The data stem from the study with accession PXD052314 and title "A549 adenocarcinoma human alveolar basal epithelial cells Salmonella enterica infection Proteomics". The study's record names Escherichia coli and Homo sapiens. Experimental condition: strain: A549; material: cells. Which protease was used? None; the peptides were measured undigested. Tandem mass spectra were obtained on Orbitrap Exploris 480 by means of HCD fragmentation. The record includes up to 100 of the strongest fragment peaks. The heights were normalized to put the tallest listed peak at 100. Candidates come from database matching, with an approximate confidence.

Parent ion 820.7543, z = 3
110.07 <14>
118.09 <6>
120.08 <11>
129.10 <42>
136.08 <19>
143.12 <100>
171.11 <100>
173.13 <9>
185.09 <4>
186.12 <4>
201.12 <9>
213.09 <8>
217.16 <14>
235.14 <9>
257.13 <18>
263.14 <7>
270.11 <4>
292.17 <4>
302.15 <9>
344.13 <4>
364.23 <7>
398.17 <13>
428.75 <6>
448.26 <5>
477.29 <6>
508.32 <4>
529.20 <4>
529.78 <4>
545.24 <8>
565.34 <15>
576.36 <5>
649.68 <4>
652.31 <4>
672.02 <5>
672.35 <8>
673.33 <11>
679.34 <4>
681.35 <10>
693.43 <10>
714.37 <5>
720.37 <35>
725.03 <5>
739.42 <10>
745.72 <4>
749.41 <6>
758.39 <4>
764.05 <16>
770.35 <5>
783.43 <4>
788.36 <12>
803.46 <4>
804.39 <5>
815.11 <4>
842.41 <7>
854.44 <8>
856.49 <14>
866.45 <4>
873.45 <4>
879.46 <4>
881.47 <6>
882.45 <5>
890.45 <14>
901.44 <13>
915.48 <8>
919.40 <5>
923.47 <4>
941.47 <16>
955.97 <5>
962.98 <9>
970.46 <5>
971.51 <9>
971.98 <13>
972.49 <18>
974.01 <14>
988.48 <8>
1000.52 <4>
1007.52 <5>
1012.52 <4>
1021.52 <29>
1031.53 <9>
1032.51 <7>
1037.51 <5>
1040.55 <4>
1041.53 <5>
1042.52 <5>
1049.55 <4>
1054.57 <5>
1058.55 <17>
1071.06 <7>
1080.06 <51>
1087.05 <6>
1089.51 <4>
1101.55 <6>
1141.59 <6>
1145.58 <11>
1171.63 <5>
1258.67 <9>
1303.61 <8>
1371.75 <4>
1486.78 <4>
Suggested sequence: AVMPDGQFKDISLSDYKGKYVV [near certain, 99%]
Elemental formula: C112H174N26O34S
Calculated mass: 2459.2406 Da
Share of listed intensity explained: 60%
Bond coverage: 17 of 21
Protein match: Peroxiredoxin-1 (PRDX1, Q06830)
Taxon: Homo sapiens
Annotated peaks: 118.09 (y1), 120.08 (Imm-F), 136.08 (Imm-Y), 143.12 (a2), 171.11 (b2), 173.13 (internal-IS-CO), 185.09 (internal-PD-CO), 186.12 (internal-KG), 201.12 (internal-IS), 213.09 (internal-PD), 217.16 (y2), 235.14 (internal-YV-CO), 263.14 (internal-YV), 270.11 (internal-PDG), 292.17 (internal-YK), 302.15 (b3), 344.13 (internal-MPD), 398.17 (internal-PDGQ), 428.75 (y7++), 448.26 (internal-GKYV), 477.29 (internal-YKGK), 508.32 (y4), 529.78 (y9++), 545.24 (internal-PDGQF), 565.34 (y5), 673.33 (internal-PDGQFK), 693.43 (y6), 720.37 (y19+++), 764.05 (y20+++), 856.49 (y7), 881.47 (y15++), 971.51 (y8), 974.01 (y17++), 1031.53 (y18++), 1032.51 (b19-NH3++), 1040.55 (y9-H2O), 1041.53 (y9-NH3), 1058.55 (y9), 1071.06 (y19-H2O++), 1080.06 (y19++), 1089.51 (b10), 1145.58 (y20++), 1171.63 (y10), 1258.67 (y11), 1371.75 (y12), 1486.78 (y13)